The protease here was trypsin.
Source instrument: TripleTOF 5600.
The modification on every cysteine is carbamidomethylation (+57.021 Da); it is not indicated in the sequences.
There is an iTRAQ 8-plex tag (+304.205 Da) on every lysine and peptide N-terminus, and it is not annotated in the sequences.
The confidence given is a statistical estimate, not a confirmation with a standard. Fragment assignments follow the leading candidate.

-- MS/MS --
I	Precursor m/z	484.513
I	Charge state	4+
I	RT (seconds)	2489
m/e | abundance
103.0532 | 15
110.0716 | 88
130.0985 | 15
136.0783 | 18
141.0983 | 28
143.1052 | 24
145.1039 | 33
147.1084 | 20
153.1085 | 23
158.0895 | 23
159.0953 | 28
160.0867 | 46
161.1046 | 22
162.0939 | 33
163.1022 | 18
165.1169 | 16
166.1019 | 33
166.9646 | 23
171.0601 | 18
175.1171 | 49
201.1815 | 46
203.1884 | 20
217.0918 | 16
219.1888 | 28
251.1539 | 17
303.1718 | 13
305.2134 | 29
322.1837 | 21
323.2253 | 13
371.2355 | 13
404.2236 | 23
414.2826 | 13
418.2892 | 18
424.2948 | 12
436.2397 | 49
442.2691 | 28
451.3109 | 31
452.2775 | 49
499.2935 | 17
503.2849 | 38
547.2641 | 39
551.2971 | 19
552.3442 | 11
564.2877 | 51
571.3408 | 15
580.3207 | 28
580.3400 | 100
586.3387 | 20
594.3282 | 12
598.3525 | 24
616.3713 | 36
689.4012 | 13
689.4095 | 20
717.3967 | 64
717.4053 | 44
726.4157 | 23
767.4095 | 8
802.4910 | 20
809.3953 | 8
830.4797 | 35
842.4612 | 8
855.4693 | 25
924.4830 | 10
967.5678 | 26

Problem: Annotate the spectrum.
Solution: {"imm H": 110.0716, "y1-NH3": 158.0895, "y1": 175.1171, "intact tag": 305.2134, "y2": 322.1837, "b1": 452.2775, "y4-NH3": 547.2641, "a2": 552.3442, "y4": 564.2877, "b2": 580.3400, "b7(2+)": 586.3387, "a3": 689.4012, "b3": 717.3967, "b4": 830.4797}

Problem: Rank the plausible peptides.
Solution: FQHIIIDEAQNFR - 99%